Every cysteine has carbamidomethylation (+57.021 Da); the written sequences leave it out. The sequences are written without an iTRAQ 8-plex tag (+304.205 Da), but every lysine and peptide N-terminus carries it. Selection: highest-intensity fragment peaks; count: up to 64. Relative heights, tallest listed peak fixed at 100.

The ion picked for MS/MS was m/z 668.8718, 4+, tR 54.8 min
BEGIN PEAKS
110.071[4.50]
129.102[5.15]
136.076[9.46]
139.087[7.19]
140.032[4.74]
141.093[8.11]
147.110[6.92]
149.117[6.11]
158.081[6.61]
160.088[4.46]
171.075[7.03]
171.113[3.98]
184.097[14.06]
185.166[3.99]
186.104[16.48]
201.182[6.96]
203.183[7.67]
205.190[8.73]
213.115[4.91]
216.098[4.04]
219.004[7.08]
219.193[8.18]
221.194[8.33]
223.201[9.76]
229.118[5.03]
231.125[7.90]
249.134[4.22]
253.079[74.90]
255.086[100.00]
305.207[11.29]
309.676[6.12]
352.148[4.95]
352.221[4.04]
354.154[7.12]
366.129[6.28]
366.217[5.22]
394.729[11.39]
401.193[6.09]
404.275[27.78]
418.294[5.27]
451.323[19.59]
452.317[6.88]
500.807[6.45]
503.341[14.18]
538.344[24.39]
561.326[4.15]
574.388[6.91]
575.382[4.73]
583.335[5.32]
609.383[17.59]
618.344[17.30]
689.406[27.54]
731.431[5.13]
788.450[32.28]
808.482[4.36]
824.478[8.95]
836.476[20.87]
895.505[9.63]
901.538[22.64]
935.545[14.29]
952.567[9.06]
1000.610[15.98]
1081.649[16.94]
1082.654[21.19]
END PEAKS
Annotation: 451.323 = y1 +K, 538.344 = y2 +S, 609.383 = y3 +A, 824.478 = y5 +SQ, 895.505 = y6 +A, 561.326 = b3 +AGQ, 618.344 = b4 +G, 731.431 = b5 +I, 788.450 = b6 +G, 901.538 = b7 +L, 1000.610 = b8 +V, 366.129 = internal SYD, 136.076 = immonium Y
First choice: AGQGIGLVIAESYDVASQASK [very strong, 99%]
Modified residues: only the fixed ones
Molecular formula: C103[13C]14H194N30[15N]2O38
Backbone bonds with an ion: 11 of 20
Protein's organism: Penaeus vannamei
Measured neutral mass: 2671.458 Da
Cleavage: one end was not made by the enzyme

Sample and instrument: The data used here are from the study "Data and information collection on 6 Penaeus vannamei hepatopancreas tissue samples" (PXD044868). The specimen is from Penaeus vannamei. Experimental condition: material: hepatopancreas; treatment: white spot syndrome virus infection; time: 12 h post infection. For digestion, trypsin was used. Instrument | Q Exactive HF.